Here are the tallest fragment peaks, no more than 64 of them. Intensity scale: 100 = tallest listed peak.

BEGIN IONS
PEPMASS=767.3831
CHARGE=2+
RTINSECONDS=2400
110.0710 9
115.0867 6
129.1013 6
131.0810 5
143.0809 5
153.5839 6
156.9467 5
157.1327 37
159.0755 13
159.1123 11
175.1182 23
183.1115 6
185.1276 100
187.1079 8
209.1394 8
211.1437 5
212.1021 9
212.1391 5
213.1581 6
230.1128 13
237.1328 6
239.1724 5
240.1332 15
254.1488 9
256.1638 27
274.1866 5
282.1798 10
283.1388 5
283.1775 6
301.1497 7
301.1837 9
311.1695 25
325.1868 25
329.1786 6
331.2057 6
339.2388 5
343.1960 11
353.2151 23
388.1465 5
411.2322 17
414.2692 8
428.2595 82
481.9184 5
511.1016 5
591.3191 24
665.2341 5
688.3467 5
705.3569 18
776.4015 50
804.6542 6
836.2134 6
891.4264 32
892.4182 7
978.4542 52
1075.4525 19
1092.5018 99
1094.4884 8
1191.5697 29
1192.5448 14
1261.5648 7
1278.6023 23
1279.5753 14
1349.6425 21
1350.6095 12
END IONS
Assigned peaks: {"175.12": "y1", "274.19": "y2", "331.21": "y3", "428.26": "y4", "591.32": "y5", "776.40": "y7", "891.43": "y8", "978.45": "y9", "1092.50": "y10", "1191.57": "y11", "1278.60": "y12", "1349.64": "y13", "185.13": "b2", "256.16": "b3", "343.20": "b4", "411.23": "y4-NH3", "1261.56": "y12-NH3", "325.19": "b4-H2O", "157.13": "a2", "115.09": "internal-AA-CO", "131.08": "internal-AS-CO", "143.08": "internal-AA", "159.08": "internal-AS", "159.11": "internal-SV-CO", "187.11": "internal-SV", "212.10": "internal-AAS-H2O", "230.11": "internal-AAS", "254.15": "internal-PGV", "283.14": "internal-SVN-H2O", "301.15": "internal-SVN", "329.18": "internal-AASV", "388.15": "internal-NSDA"}
Interpretation: IAASVNSDANYPGVR
ID confidence: firm
Modifications: none
Formula: C65H104N20O23
Precursor error: -4.3 ppm
Matched intensity: 73%
Bonds covered: 12 of 14
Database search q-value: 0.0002
Source protein: Putative Peptidase M16 (NITMOv2_4603, A0A0K2GJ59)
Location: 396-410
Species: Nitrospira moscoviensis
Order not fixed by the main ion series: I1-A2, A9-N10

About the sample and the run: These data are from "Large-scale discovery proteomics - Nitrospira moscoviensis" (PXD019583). Species sampled: Nitrospira moscoviensis. The protein sample was treated with trypsin for digestion. MS/MS acquired on Q Exactive.